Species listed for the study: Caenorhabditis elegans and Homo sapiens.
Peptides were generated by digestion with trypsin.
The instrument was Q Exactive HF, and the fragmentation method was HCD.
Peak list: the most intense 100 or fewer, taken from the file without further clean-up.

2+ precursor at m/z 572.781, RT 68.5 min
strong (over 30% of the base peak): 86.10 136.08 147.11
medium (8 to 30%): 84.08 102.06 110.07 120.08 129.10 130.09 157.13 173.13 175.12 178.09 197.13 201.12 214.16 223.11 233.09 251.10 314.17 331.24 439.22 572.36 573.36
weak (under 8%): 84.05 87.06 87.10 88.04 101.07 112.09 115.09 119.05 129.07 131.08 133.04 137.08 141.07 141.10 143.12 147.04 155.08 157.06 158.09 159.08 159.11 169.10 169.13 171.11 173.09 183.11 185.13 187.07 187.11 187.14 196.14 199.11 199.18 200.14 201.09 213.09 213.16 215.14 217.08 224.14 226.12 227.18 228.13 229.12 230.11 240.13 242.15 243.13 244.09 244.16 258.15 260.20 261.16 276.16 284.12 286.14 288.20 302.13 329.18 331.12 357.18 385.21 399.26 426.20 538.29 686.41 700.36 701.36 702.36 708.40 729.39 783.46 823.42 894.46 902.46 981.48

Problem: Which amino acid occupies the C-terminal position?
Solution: K, lysine.

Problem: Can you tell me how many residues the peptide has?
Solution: It contains 10 residues.

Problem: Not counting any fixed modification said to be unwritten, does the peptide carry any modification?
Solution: No modifications to list.

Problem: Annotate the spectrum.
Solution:
147.11	y1 +K
276.16	y2 +E
439.22	y3 +Y
538.29	y4 +V
708.40	y6 +GL
823.42	y7 +D
894.46	y8 +A
981.48	y9 +S
251.10	b2 +YS
129.10	y1-H2O
130.09	y1-NH3
258.15	y2-H2O
233.09	b2-H2O
223.11	a2
131.08	int(SA-CO)
141.07	int(SA-H2O)
143.12	int(GL-CO)
159.08	int(SA)
171.11	int(GL)
187.07	int(AD)
213.16	int(LV)
244.09	int(ADG)
286.14	int(DGL)
331.12	int(SADG)
357.18	int(ADGL)
385.21	int(DGLV)
84.05	imm E-H2O
84.08	imm K-NH3
86.10	imm L/I
88.04	imm D
102.06	imm E
136.08	imm Y
87.10	imm L/I iso1
137.08	imm Y iso1

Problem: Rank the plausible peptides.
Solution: YSADGLVYEK 99%

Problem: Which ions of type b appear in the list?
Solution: b2.